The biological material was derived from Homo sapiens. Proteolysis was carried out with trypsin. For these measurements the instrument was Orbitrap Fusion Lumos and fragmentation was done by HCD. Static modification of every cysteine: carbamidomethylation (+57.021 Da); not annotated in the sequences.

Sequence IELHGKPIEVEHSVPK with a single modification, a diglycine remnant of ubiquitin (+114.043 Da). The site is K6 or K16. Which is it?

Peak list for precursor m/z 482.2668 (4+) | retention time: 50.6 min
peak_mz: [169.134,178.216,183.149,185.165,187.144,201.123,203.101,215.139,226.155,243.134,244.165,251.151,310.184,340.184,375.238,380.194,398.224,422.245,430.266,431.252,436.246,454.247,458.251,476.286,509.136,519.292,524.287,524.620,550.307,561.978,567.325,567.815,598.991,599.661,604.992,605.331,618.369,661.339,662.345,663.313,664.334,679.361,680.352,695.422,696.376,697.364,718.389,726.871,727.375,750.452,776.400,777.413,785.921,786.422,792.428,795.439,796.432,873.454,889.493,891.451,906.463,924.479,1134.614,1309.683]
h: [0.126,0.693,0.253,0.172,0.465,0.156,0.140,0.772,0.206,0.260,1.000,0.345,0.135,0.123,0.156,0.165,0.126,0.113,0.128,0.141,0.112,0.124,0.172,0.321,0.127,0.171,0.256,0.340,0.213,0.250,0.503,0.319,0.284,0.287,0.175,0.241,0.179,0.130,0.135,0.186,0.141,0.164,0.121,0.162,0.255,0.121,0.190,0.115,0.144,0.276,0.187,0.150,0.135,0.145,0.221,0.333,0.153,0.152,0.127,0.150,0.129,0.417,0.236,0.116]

With the modification at K6, the peptide reads IELHGK[GG]PIEVEHSVPK. Judged by y2 at 244.165, y5 at 567.325 and y8 at 924.479, the fit is to K6 and not to K16.

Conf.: confident, 99%
Peaks accounted for:
244.165	y2
430.266	y4
567.325	y5
696.376	y6
795.439	y7
398.224	y7^2
924.479	y8
519.292	y9^2
1134.614	y10
567.815	y10^2
785.921	y13^2
524.287	y13^3
561.978	y14^3
604.992	y15^3
243.134	b2
550.307	b5
792.428	b6
889.493	b7
226.155	y2-18
777.413	y7-18
906.463	y8-18
436.246	b7-18^2
215.139	a2
251.151	int. LH
340.184	int. PIE
380.194	int. ELH
524.620	y13^3 13C
605.331	y15^3 13C
786.422	y13^2 13C